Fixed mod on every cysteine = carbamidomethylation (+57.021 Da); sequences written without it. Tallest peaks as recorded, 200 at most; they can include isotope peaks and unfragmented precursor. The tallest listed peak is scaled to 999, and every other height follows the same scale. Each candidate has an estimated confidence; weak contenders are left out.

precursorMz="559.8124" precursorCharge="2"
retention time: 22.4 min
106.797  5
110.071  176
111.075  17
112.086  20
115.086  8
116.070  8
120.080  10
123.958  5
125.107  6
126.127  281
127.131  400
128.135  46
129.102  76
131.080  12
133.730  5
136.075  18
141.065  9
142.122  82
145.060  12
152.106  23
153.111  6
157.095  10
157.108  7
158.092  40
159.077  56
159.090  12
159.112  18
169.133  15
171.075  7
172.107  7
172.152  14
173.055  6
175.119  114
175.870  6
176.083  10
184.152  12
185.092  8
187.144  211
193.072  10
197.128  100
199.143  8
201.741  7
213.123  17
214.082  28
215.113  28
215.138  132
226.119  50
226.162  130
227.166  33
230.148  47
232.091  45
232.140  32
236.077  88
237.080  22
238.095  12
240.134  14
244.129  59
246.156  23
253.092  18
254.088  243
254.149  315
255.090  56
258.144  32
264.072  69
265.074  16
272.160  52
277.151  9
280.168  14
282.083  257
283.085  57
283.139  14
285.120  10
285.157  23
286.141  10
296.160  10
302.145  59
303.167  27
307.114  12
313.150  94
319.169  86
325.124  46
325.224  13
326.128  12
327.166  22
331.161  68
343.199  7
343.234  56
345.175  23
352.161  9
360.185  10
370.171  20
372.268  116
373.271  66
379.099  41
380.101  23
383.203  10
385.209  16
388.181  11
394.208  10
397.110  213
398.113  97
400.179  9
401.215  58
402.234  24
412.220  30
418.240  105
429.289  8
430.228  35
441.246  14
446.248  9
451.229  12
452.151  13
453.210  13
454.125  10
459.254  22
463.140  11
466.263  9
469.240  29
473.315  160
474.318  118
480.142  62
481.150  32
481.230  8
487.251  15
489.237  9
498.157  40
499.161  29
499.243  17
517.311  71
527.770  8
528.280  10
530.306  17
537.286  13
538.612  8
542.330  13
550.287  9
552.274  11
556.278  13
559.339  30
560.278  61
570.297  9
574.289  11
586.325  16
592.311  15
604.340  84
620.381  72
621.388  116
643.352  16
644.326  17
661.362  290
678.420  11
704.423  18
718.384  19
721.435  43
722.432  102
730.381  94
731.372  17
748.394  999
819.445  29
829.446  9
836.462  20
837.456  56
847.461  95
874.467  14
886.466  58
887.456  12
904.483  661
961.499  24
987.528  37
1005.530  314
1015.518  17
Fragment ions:
y1+: 175.119
y2+: 232.140
y3+: 319.169
y4+: 418.240
y5+: 517.311
y6+: 604.340
y7+: 661.362
y8+: 748.394
y9+: 847.461
y10+: 904.483
y11+: 1005.530
b2+: 215.138
b3+: 272.160
y1-H2O+: 157.108
y1-NH3+: 158.092
y2-NH3+: 215.113
y3-NH3+: 302.145
y4-NH3+: 401.215
y6-H2O+: 586.325
y7-H2O+: 643.352
y8-H2O+: 730.381
y8-NH3+: 731.372
y9-H2O+: 829.446
y10-H2O+: 886.466
y10-NH3+: 887.456
y11-H2O+: 987.528
b2-H2O+: 197.128
b3-H2O+: 254.149
a2+: 187.144
int. GV-CO: 129.102
int. TG-CO: 131.080
int. TG-H2O: 141.065
int. SG: 145.060
int. GV: 157.095
int. TG: 159.077
int. VV: 199.143
int. SGS-H2O: 214.082
int. GVS-H2O: 226.119
int. SGS: 232.091
int. TGV-H2O: 240.134
int. GVS: 244.129
int. TGV: 258.144
int. VSGS: 331.161
int. GSVV: 343.199
int. TGVS: 345.175
R-NH3 immonium: 112.086
Peptide candidates:
* ITGVSGSVVSGR (confidence 0.99)
PTMs: none
Elemental formula: C46H83N15O17
Theoretical neutral mass: 1117.6091 Da
Mass error: +1.0 ppm
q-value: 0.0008
Source protein: Polyketide synthase (A0A1U9Y7T8)
Organism: Actinosynnema pretiosum
Order not shown by the fragments: none

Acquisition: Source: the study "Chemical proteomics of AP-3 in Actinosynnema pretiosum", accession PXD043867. The sample analysed here came from Actinosynnema pretiosum. Recorded for this sample: strain: ATCC 31280; material: mycelium cell lysate; genotype: wild type; extract: photoaffinity probe pull-down, streptavidin enrichment; tmt mix: dead-YNE control probe (126) and QG-YNE AP-3 probe (127). Proteolysis: trypsin. Instrument: Orbitrap Fusion Lumos; fragmentation: HCD.